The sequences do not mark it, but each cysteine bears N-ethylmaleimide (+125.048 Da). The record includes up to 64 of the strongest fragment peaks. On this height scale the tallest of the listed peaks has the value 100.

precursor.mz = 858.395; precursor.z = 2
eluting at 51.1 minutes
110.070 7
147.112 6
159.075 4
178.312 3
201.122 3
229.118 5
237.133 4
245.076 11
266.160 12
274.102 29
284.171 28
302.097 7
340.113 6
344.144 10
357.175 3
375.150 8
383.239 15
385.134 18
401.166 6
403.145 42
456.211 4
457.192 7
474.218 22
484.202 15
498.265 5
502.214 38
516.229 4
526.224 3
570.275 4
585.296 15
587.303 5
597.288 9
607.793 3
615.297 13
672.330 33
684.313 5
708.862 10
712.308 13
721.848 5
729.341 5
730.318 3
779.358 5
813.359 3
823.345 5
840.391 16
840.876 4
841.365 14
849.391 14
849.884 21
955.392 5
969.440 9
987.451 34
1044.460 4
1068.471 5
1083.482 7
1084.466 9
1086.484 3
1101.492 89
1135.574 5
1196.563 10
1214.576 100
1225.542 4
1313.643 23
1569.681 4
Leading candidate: TGDEVLNEWSSDVHK (0.99)
Calculated monoisotopic mass: 1714.7798 Da; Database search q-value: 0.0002; Residues whose order the peaks leave open: T1-G2, E8-W9
Peak annotations: [(110.070, "immonium H"), (147.112, "y1"), (159.075, "b2"), (201.122, "internal EV-CO"), (229.118, "internal EV"), (237.133, "internal VH"), (245.076, "internal DE"), (266.160, "y2-H2O"), (274.102, "b3"), (284.171, "y2"), (302.097, "internal GDE"), (344.144, "internal DEV"), (357.175, "internal LNE"), (375.150, "a4"), (383.239, "y3"), (385.134, "b4-H2O"), (401.166, "internal GDEV"), (403.145, "b4"), (474.218, "a5"), (484.202, "b5-H2O"), (498.265, "y4"), (502.214, "b5"), (585.296, "y5"), (587.303, "a6"), (597.288, "b6-H2O"), (607.793, "y10++"), (615.297, "b6"), (672.330, "y6"), (712.308, "b7-NH3"), (721.848, "y12++"), (729.341, "b7"), (779.358, "y13++"), (840.391, "y7-H2O"), (849.391, "parent-H2O++"), (849.884, "parent-NH3++"), (969.440, "y8-H2O"), (987.451, "y8"), (1044.460, "b9"), (1083.482, "y9-H2O"), (1084.466, "y9-NH3"), (1101.492, "y9"), (1196.563, "y10-H2O"), (1214.576, "y10"), (1313.643, "y11"), (1569.681, "b14")]

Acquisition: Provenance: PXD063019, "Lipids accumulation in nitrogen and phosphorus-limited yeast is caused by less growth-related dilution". Species listed for the study: Yarrowia lipolytica and Rhodotorula toruloides. Sample details: strain: IFO0880; material: cells; method: label-free data-dependent acquisition, Orbitrap Fusion Lumos. Digestion was done with trypsin. Dissociation method: HCD.